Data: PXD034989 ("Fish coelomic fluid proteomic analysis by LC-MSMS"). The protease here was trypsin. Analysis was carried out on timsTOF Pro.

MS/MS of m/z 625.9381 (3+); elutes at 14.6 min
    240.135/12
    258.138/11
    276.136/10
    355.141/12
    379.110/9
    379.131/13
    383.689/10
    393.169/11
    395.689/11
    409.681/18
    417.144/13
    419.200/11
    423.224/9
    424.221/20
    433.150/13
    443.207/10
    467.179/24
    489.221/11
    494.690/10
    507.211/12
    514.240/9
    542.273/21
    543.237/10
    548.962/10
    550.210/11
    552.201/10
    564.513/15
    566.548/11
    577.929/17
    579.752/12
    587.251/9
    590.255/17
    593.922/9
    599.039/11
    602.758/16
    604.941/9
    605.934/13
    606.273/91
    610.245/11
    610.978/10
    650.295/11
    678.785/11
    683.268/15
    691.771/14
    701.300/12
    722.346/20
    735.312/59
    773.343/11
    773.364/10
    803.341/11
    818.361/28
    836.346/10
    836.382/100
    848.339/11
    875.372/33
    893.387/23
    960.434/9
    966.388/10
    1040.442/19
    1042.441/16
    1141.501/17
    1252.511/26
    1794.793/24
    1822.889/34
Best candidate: KM(ox)C(cam)AVETGM(ox)NNNAFEK, probability 99%
Formula: C75H122N22O28S3
Calculated mass: 1874.7961 Da
Error: -1.9 ppm
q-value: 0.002
Order not fixed by the main ion series: K1-M2, C3-A4, F14-K16
Peak identities:
y7+: 836.382
b5+: 606.273
b6+: 735.312
b8-H2O+: 875.372
b7-H2O+: 818.361
y11-H2O+: 1252.511
b8+: 893.387
b5-CH4SO+: 542.273
y6+: 722.346
y9+: 1040.442
b7-H2O++: 409.681
y10+: 1141.501
b12-NH3++: 683.268
b12++: 691.771
GM(ox)NN internal: 433.150
b4+: 507.211
y8-NH3+: 966.388
b2+: 276.136
b4-CH4SO+: 443.207
M(ox)C(cam)A internal: 379.110
y3+: 423.224